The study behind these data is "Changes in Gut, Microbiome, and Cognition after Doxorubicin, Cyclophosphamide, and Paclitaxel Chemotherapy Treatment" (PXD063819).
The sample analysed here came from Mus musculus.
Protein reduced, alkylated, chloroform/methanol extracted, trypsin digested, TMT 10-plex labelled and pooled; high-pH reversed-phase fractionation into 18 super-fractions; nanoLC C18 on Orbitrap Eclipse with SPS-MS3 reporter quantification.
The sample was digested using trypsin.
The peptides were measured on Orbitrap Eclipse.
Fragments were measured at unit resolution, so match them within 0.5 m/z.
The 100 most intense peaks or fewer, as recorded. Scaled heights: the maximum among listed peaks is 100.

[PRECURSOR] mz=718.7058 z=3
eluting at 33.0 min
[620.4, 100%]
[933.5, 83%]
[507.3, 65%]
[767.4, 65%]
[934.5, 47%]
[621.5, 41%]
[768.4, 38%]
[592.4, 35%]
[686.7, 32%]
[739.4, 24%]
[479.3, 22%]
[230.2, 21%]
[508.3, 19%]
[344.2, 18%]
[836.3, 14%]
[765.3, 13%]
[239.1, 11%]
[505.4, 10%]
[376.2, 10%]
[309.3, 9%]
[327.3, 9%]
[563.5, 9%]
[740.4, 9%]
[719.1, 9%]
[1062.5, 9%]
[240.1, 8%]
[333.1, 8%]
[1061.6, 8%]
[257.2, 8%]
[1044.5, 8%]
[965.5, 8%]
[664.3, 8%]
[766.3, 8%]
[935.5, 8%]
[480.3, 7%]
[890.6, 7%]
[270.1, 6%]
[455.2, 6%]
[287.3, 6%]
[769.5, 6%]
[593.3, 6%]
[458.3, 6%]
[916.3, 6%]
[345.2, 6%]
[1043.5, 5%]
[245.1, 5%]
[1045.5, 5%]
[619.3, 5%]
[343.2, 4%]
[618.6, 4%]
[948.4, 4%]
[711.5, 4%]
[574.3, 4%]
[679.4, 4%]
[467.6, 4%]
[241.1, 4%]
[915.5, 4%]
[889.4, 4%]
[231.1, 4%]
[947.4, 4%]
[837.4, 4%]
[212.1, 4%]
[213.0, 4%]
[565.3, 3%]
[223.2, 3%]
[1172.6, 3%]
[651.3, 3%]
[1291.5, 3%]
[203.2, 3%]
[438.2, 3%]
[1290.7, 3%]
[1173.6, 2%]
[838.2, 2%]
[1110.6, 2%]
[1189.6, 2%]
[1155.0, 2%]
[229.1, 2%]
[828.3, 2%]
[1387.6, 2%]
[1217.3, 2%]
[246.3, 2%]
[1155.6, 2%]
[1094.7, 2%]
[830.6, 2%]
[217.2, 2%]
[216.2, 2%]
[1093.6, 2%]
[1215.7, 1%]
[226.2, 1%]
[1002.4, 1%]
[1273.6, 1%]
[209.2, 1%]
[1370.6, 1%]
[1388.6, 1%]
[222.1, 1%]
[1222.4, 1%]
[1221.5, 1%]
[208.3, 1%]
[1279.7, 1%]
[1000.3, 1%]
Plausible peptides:
#1 (tmt)-GGYIFPTQQPATTTEASR - 0.99
Calculated monoisotopic mass: 2153.0956 Da; Bond coverage: 13 of 17; From protein: Sucrase-isomaltase, intestinal (Mgam, A0A571BF69); Residues: 791-808; Organism: Mus musculus; Measured neutral mass: 2153.096 Da; Residues whose order the peaks leave open: T13-E15, A16-R18
Peak labels:
287.3: b1
333.1: y3
344.2: b2
479.3: a3
507.3: b3
508.3: b3 M+1
592.4: a4
620.4: b4
621.5: b4 M+1
664.3: y6
686.7: b11-H2O(2+)
739.4: a5
765.3: y7
766.3: y7 M+1
767.4: b5
768.4: b5 M+1
836.3: y8
837.4: y8 M+1
915.5: y9-H2O
933.5: y9
965.5: b7
1043.5: y10-H2O
1044.5: y10-NH3
1045.5: y10-NH3 M+1
1061.6: y10
1093.6: b8
1172.6: y11-NH3
1173.6: y11-NH3 M+1
1189.6: y11
1290.7: y12